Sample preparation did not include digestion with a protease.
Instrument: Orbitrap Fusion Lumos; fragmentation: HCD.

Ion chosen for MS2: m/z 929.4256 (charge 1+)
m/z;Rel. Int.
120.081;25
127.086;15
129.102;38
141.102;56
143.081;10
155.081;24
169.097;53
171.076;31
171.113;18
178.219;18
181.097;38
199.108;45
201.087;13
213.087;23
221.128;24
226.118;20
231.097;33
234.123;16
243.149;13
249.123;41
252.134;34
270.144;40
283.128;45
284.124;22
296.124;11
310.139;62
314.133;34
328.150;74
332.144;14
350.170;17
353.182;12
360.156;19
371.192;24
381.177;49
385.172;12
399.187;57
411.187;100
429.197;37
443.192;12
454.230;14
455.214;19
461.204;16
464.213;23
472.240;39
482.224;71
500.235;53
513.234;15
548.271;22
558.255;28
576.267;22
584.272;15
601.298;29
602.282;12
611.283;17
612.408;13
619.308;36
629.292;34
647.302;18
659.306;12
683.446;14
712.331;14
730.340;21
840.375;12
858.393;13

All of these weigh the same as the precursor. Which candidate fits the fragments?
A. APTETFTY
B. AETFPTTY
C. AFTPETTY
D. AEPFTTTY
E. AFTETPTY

Best fit: A
Matched b and y ions by option: 7 for A, 4 for B, 3 for C, 4 for D and 3 for E.

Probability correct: 0.99
Peak annotations:
283.13	y2
858.39	y7
169.10	b2
270.14	b3
399.19	b4
500.24	b5
647.30	b6
513.23	y4-H2O
840.38	y7-H2O
381.18	b4-H2O
482.22	b5-H2O
629.29	b6-H2O
730.34	b7-H2O
141.10	a2
371.19	a4
472.24	a5
619.31	a6
310.14	int(PTE-H2O)
314.13	int(TET-H2O)
328.15	int(PTE)
332.14	int(TET)
350.17	int(TFT)
429.20	int(PTET)
576.27	int(PTETF)
120.08	immonium F